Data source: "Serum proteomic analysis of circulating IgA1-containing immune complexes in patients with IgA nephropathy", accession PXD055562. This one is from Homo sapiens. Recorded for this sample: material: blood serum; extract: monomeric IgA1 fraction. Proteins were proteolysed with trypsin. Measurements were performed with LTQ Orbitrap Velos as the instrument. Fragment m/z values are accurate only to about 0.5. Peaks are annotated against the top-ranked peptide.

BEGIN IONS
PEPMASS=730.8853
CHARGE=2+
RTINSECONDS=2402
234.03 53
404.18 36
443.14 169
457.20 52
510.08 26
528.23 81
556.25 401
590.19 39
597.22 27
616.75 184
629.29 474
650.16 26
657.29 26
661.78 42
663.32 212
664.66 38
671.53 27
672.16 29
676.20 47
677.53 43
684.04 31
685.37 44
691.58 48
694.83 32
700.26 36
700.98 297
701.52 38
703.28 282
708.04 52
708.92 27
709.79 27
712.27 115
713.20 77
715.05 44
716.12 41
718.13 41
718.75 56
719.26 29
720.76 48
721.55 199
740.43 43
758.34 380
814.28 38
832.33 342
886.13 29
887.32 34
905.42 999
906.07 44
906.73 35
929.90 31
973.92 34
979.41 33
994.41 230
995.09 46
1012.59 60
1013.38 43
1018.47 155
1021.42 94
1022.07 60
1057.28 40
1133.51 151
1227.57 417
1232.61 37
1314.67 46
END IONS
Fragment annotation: 234.03 y2, 404.18 y4, 629.29 y6, 758.34 y7, 905.42 y8, 1018.47 y9, 1133.51 y10, 1232.61 y11, 616.75 y11^2, 443.14 b4, 556.25 b5, 703.28 b6, 832.33 b7, 1227.57 b11, 1314.67 b12, 740.43 y7-H2O, 887.32 y8-H2O, 685.37 b6-H2O, 814.28 b7-H2O, 528.23 a5, 721.55 parent-H2O^2
Plausible peptides:
#1 IDVDIFEPQGISK	99%
Theoretical neutral mass: 1459.7559 Da | Backbone bonds with an ion: 9 of 12 | From protein: Inter-alpha-trypsin inhibitor heavy chain H1 (ITIH1, P19827) | Precursor neutral mass: 1459.756 Da | Cleavage: one end was not made by the enzyme | Residues whose order the peaks leave open: I1-D2, P8-Q9, G10-I11